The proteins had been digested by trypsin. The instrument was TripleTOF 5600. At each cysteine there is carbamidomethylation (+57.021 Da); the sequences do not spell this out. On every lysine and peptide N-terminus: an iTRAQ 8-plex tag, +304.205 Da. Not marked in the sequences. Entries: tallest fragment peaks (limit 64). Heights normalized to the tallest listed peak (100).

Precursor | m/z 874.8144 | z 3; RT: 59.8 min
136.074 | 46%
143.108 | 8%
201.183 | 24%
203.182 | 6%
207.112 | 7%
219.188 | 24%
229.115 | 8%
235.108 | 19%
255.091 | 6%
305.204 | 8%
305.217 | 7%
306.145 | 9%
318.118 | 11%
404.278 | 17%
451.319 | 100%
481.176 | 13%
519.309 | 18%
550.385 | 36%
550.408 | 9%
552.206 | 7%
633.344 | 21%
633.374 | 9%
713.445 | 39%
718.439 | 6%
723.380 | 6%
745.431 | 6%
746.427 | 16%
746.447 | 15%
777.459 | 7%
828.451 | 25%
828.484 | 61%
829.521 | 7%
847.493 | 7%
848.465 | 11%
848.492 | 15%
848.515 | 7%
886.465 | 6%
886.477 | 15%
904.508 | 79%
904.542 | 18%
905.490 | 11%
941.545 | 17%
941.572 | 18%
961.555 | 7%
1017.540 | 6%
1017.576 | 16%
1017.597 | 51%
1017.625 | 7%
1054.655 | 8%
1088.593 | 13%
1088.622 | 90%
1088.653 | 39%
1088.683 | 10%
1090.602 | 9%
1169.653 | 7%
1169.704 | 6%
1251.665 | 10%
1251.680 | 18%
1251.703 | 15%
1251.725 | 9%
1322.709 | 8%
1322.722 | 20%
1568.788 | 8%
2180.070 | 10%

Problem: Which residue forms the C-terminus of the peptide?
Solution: Residue: lysine (K).

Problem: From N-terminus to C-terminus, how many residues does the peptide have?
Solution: Peptide length = 18 residues.

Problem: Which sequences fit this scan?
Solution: VDNITGIAYAMDLLDYVK
Estimated confidence: confident
Alternatives: none

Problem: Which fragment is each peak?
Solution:
136.074 → imm Y
207.112 → int(AY-CO)
229.115 → int(DL)
235.108 → int(AY)
306.145 → int(AYA)
404.278 → b1
451.319 → y1
481.176 → int(YAMD)
519.309 → b2
550.385 → y2
633.344 → b3
713.445 → y3
718.439 → a4
746.427 → b4
828.484 → y4
847.493 → b5
886.477 → b6-H2O
904.508 → b6
941.572 → y5
1017.597 → b7
1054.655 → y6
1088.622 → b8
1169.653 → y7
1251.680 → b9
1322.722 → b10
1568.788 → b12

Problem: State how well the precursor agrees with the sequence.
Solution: Compared with the calculated m/z (874.8151), the error amounts to -0.8 ppm.

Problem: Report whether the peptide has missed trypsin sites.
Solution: No.

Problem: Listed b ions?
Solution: b1, b2, b3, b4, b5, b6, b7, b8, b9, b10 and b12.

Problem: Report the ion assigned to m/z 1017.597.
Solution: m/z 1017.597 is assigned as b7, that is, the first 7 residues (VDNITGI), charge 1+.